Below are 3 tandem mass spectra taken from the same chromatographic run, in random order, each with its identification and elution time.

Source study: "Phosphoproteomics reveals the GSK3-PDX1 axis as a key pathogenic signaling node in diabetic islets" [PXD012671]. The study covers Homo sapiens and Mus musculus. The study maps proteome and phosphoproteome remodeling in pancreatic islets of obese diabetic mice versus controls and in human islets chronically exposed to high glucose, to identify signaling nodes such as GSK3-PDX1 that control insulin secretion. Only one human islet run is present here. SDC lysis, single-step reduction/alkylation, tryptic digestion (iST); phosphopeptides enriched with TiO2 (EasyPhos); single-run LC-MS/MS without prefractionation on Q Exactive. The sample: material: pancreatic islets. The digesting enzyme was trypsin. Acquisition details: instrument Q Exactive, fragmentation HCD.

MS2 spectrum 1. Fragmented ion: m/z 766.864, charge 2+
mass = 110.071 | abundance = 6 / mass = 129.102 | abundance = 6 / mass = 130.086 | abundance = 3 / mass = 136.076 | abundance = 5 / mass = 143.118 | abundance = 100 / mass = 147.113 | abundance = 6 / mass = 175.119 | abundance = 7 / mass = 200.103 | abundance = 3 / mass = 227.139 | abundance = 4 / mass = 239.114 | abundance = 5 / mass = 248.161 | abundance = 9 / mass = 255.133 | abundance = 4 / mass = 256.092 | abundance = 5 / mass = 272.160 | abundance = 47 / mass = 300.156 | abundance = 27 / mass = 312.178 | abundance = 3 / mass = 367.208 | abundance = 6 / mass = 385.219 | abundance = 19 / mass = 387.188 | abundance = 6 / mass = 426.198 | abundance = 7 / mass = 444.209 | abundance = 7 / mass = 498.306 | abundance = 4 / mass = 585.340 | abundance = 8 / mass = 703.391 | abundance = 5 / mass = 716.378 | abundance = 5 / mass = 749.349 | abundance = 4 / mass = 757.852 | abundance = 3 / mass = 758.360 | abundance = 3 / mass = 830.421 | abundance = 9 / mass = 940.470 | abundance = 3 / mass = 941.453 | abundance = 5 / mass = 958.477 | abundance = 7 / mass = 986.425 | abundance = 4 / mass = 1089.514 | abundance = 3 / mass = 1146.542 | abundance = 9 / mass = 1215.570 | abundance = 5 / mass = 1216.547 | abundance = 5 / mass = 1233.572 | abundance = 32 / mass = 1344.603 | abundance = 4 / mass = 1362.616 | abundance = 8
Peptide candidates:
* (cam)-LESGMQNMSIHTK (85%)
Labelled peaks: a1 143.118, a2 272.160, y11 1233.572, b2 300.156, y3 385.219, y2 248.161, y10 1146.542, y7 830.421, y5 585.340, y12 1362.616, b4-H2O 426.198, y8 958.477, b4 444.209, y1 147.113, b3 387.188, y3-H2O 367.208, y1-H2O 129.102, imm(H) 110.071, y8-NH3 941.453, y6 716.378, y11-NH3 1216.547, y11-H2O 1215.570, int HT 239.114, y12-H2O 1344.603, y4 498.306, p-H2O^2+ 13C 758.360, y1-NH3 130.086, p-H2O^2+ 757.852, y8-H2O 940.470, y9 1089.514
RT (min): 44.9

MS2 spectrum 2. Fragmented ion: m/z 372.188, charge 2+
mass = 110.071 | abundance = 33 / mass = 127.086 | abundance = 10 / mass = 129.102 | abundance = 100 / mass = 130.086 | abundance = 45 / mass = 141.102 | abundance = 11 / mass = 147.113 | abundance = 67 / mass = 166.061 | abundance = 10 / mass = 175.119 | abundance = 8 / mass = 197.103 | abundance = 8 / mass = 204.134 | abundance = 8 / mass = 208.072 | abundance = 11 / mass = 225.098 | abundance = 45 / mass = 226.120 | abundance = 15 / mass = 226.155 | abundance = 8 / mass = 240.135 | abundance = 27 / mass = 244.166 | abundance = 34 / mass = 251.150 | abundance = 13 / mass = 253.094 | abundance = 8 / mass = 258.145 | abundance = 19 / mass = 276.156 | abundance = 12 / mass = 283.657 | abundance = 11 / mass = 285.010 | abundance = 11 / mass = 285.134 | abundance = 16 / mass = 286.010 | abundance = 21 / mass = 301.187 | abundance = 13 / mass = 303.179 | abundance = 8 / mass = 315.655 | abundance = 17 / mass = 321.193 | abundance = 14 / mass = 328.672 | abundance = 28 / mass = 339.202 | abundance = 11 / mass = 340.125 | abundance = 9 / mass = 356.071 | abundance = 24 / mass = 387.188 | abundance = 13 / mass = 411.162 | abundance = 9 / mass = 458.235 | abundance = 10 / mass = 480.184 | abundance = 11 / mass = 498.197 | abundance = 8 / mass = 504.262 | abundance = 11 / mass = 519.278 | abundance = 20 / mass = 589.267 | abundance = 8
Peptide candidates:
* SHDASVK (99%)
Labelled peaks: y1-H2O 129.102, y1 147.113, b2 225.098, y1-NH3 130.086, imm(H) 110.071, y6^2+ 328.672, int ASV-H2O 240.135, y5 519.278, int ASV 258.145, b5-H2O 480.184, b4 411.162, b3 340.125, b5 498.197, a2 197.103
RT (min): 1.3

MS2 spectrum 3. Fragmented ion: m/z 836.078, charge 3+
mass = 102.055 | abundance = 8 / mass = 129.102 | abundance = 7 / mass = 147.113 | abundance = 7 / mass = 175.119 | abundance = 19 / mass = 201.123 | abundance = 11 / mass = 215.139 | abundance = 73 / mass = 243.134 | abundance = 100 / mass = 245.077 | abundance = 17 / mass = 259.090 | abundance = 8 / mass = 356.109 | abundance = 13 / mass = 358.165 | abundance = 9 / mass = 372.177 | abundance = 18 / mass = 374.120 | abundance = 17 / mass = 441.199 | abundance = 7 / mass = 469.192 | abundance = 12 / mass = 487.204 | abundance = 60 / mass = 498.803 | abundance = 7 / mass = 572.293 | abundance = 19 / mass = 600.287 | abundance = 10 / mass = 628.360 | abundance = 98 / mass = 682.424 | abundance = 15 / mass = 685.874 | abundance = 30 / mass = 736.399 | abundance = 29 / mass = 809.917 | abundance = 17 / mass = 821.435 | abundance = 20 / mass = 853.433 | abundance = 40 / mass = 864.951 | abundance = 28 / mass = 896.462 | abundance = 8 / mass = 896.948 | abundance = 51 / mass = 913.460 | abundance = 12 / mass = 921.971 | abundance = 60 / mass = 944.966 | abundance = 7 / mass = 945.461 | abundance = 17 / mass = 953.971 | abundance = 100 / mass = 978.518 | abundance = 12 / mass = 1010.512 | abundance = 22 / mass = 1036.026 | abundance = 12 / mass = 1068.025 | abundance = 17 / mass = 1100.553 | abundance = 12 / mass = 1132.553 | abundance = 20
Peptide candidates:
* LEEDINSSM(ox)TN(deam)STAASRPPVTLR (98%)
Labelled peaks: b2 243.134, y18^2+ 953.971, y12^2+ 628.360, a2 215.139, y18-CH4SO^2+ 921.971, b4 487.204, y17^2+ 896.948, y16^2+ 853.433, y13^2+ 685.874, y14^2+ 736.399, y17-CH4SO^2+ 864.951, y19^2+ 1010.512, y21^2+ 1132.553, y16-CH4SO^2+ 821.435, a5 572.293, y1 175.119, b3 372.177, y18-NH3^2+ 945.461, y20^2+ 1068.025, int EED 374.120, y15^2+ 809.917, int ED 245.077, y6 682.424, int EED-H2O 356.109, y19-CH4SO^2+ 978.518, b4-H2O 469.192, y20-CH4SO^2+ 1036.026, y21-CH4SO^2+ 1100.553, int VT 201.123, b5 600.287, imm(E) 102.055, y18-H2O^2+ 944.966, y9^2+ 498.803
RT (min): 60.0